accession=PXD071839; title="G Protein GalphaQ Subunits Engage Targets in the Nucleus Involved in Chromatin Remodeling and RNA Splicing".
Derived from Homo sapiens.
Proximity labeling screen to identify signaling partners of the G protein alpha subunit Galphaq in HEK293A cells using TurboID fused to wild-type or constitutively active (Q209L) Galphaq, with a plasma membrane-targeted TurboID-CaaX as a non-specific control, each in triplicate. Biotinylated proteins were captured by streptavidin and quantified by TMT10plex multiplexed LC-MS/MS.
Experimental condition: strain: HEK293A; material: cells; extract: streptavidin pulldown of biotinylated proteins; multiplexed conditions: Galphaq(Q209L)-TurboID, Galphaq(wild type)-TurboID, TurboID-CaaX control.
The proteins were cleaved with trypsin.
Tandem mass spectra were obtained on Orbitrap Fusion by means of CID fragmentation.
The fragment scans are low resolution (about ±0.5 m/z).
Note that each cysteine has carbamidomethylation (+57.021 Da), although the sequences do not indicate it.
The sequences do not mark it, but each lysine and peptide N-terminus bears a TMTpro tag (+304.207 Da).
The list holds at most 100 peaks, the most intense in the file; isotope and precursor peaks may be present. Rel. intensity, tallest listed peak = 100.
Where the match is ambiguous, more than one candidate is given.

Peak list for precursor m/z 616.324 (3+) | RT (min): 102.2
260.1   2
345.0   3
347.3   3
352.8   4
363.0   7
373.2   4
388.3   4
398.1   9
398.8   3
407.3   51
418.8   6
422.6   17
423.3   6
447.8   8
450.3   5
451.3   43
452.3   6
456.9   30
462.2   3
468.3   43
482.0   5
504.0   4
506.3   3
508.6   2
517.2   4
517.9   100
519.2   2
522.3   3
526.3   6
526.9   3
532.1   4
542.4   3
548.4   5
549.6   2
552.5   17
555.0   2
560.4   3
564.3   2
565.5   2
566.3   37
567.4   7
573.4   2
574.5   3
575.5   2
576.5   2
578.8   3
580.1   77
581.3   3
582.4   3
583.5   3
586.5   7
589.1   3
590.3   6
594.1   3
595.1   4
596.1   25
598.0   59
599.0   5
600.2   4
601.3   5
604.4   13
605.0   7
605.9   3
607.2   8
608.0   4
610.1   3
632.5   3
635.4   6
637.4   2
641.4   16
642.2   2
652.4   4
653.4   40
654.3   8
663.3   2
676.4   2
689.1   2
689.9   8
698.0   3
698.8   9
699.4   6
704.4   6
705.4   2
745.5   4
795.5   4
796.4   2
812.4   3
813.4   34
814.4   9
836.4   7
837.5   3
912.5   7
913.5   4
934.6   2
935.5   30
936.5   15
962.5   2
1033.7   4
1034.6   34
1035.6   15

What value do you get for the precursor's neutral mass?
From (m/z − 1.00728) × 3 we get 1845.950 Da.

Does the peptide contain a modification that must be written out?
None to report.

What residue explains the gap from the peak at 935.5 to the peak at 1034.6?
The gap is 99.1, which matches valine (V), residue mass 99.1.

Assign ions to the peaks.
y1 451.3 | y2 566.3 | y3 653.4 | y4 813.4 | y4²⁺ 407.3 | y5 912.5 | y5²⁺ 456.9 | b3 676.4 | b4 836.4 | b5 935.5 | b5²⁺ 468.3 | b6 1034.6 | b6²⁺ 517.9 | b7²⁺ 598.0 | b8²⁺ 641.4 | b9²⁺ 698.8 | y2-H2O 548.4 | y3-H2O 635.4 | b9-H2O²⁺ 689.9 | y1+i 452.3 | y2+i 567.4 | y3+i 654.3 | y4+i 814.4 | b4+i 837.5 | y5+i 913.5 | b5+i 936.5 | b6+i 1035.6

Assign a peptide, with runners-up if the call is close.
- IEECVVCSDK (prob. 99%)

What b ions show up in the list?
b3, b4, b5, b6, b7, b8 and b9.